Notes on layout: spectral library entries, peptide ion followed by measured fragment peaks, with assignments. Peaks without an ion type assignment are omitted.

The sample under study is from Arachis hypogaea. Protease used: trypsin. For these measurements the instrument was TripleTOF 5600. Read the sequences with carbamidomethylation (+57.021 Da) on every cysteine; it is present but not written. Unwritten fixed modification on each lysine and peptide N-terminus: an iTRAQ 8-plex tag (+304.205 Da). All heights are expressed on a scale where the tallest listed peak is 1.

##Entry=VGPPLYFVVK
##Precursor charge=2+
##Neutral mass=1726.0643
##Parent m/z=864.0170
m/z,intensidad,asignación
136.077,0.121,imm. Y
305.209,0.233,intact tag
376.284,0.153,a1
404.278,0.599,b1
451.327,0.345,y1
461.304,0.268,b2
550.397,0.153,y2
649.447,0.143,y3
796.518,0.112,y4
1078.618,0.153,b7
1266.783,0.145,y8
1276.790,0.164,b9
1323.806,0.133,y9
1727.079,1.000,prec
Assignment confidence: confident, 99%

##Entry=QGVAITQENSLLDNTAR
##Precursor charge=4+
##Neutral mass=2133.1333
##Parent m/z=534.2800
m/z,intensidad,asignación
158.092,0.351,y1-NH3
175.118,0.492,y1
305.209,0.652,intact tag
433.273,0.621,b1
444.209,0.406,y4-NH3
490.296,0.647,b2
576.274,1.000,y5
589.374,0.357,b3
660.391,0.459,b4
689.365,0.539,y6
773.479,0.377,b5
802.452,0.436,y7
Assignment confidence: confident, 99%

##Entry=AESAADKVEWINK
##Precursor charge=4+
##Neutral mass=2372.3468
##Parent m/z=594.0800
m/z,intensidad,asignación
159.092,1.000,imm. W
305.211,0.650,intact tag
376.249,0.513,b1
451.311,0.712,y1
505.296,0.370,b2
548.326,0.388,y2-NH3
565.354,0.757,y2
592.325,0.342,b3
641.359,0.342,b7^2
663.358,0.488,b4
755.432,0.358,b9^2
849.434,0.398,b6
1380.805,0.268,b8
1509.810,0.514,b9
Assignment confidence: confident, 99%